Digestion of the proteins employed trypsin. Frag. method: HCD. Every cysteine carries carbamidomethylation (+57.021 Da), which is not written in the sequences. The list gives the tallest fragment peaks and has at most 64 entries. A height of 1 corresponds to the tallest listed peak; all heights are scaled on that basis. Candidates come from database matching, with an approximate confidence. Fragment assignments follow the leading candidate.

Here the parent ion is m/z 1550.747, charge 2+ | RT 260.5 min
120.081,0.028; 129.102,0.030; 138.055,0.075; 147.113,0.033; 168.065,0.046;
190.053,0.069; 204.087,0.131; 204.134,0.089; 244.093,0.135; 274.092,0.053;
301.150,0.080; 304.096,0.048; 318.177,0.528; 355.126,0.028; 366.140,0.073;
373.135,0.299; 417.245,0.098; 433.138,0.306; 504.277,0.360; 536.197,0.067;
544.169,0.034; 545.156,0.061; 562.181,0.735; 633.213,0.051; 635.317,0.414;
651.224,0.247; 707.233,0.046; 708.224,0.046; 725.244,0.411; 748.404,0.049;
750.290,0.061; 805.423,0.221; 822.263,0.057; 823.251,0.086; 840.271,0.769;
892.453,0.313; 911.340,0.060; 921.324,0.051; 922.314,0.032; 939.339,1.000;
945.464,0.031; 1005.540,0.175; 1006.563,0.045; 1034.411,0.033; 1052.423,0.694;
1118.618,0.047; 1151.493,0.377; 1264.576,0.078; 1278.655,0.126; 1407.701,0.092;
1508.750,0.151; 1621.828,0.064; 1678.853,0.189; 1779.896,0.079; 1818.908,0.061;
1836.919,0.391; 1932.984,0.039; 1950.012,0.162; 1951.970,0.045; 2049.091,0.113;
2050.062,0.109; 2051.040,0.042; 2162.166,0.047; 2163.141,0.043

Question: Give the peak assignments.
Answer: 129.10 [y1-H2O], 147.11 [y1], 190.05 [b1], 204.13 [y2], 244.09 [internal NE], 301.15 [y3-NH3], 304.10 [b2], 318.18 [y3], 355.13 [internal NEE-H2O], 373.14 [internal NEE], 417.25 [y4], 433.14 [b3], 504.28 [y5], 536.20 [internal NEEY], 544.17 [b4-H2O], 545.16 [b4-NH3], 562.18 [b4], 635.32 [y6], 707.23 [b5-H2O], 708.22 [b5-NH3], 725.24 [b5], 748.40 [y7], 805.42 [y8], 822.26 [b6-H2O], 823.25 [b6-NH3], 840.27 [b6], 892.45 [y9], 911.34 [a7], 921.32 [b7-H2O], 922.31 [b7-NH3], 939.34 [b7], 1005.54 [y10], 1034.41 [b8-H2O], 1052.42 [b8], 1118.62 [y11], 1151.49 [b9], 1264.58 [b10], 1278.66 [y12], 1407.70 [y13], 1508.75 [y14], 1621.83 [y15], 1678.85 [y16], 1779.90 [y17], 1818.91 [y18-H2O], 1836.92 [y18], 1932.98 [y19-NH3], 1950.01 [y19], 2162.17 [y21]

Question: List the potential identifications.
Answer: [Acetyl]-M[Oxidation]NEEYDVIVLGTGLTECILSGIMSVNGK 99%

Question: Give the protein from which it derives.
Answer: Rab GDP dissociation inhibitor beta (GDI2, P50395), residues 1 to 28.